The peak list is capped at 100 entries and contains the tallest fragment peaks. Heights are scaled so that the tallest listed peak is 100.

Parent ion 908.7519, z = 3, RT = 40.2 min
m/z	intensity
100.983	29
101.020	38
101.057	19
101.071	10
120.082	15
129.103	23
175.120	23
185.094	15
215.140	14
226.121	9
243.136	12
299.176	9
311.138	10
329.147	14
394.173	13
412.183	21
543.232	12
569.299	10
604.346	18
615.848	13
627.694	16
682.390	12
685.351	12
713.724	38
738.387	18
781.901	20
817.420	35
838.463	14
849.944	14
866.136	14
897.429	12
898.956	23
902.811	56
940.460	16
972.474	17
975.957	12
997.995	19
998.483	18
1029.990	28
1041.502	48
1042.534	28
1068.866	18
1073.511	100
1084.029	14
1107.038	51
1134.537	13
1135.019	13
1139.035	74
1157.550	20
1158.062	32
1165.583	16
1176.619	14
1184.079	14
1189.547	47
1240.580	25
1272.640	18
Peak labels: 175.120 y1, 329.147 b4-H2O, 604.346 y6, 738.387 y14^2, 781.901 y15^2, 817.420 y16^2, 898.956 y17^2, 972.474 y18^2, 997.995 y19-CH4SO^2, 1029.990 y19^2, 1041.502 y20-CH4SO^2, 1073.511 y20^2, 1139.035 y21^2, 1157.550 y22-CH4SO^2, 1189.547 y22^2
Possible identities:
* SGTTTMSDM(+15.99)YASMDRVAEAVLSAGTR: 0.90
Theoretical neutral mass: 2723.2201 Da | Error: +5.1 ppm | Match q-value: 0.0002 | Species: Acididesulfobacillus acetoxydans | Measured neutral mass: 2723.234 Da | Order not shown by the fragments: S1-T4, M13-V20, L21-T25

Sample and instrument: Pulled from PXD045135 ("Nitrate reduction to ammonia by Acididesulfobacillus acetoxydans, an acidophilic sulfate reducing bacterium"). The analysed material came from Acididesulfobacillus acetoxydans. The sample: strain: DSM 29876; material: cells; medium: anoxic basal medium with glycerol and yeast extract; time: mid-exponential phase; treatment: nitrate as electron acceptor (20 mM nitrate). Proteins were proteolysed with trypsin. Tandem mass spectra were obtained on Orbitrap Exploris 480 by means of HCD fragmentation.